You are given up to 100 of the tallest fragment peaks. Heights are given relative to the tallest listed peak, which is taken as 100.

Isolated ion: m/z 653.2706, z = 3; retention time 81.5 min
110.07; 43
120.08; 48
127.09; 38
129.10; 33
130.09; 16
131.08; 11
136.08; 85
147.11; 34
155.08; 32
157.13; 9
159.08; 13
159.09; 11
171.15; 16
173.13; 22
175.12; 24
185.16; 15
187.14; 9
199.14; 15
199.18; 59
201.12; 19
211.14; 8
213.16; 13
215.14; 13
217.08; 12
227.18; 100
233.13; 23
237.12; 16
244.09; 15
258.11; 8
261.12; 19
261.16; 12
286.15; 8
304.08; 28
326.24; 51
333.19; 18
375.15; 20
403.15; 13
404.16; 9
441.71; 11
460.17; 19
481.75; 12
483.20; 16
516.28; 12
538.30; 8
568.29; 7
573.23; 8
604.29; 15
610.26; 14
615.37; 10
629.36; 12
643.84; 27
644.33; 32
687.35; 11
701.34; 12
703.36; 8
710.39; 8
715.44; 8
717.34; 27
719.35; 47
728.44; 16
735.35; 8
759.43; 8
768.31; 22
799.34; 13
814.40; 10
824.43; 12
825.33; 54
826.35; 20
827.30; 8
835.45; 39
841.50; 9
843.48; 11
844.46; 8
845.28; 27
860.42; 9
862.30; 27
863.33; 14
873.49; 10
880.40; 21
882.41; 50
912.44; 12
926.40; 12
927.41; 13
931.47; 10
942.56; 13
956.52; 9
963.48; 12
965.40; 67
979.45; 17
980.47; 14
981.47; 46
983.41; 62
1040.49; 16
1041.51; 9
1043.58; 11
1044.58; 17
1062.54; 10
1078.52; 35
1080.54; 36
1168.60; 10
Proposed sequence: GPC(mmts)VSENEIGTGGTC(mmts)QWK, 0.99
Elemental formula: C79H124N22O28S4 | Error: +3.1 ppm | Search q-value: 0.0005 | From protein: Protein transport protein SEC23 (Sec23a, F7F6X6) | Position in protein: 430-447 | Neutral mass: 1956.790 Da
Assigned peaks: 127.09 a2 | 129.10 y1-H2O | 130.09 y1-NH3 | 147.11 y1 | 155.08 b2 | 159.09 imm W | 304.08 b3 | 333.19 y2 | 375.15 a4 | 403.15 b4 | 404.16 y7-H2O++ | 460.17 int SENE | 483.20 y9-H2O++ | 610.26 y4 | 768.31 y6 | 825.33 y7 | 845.28 b8-NH3 | 862.30 b8 | 926.40 y8 | 965.40 y9-H2O | 983.41 y9

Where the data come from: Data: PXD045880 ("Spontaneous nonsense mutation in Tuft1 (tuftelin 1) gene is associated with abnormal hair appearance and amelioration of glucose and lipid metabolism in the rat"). Taxonomy: Rattus norvegicus. Sample conditions: strain: BXH6 recombinant inbred; material: liver; genotype: wild type. Cleavage enzyme: trypsin. Run on Orbitrap Exploris 480, fragmented with HCD.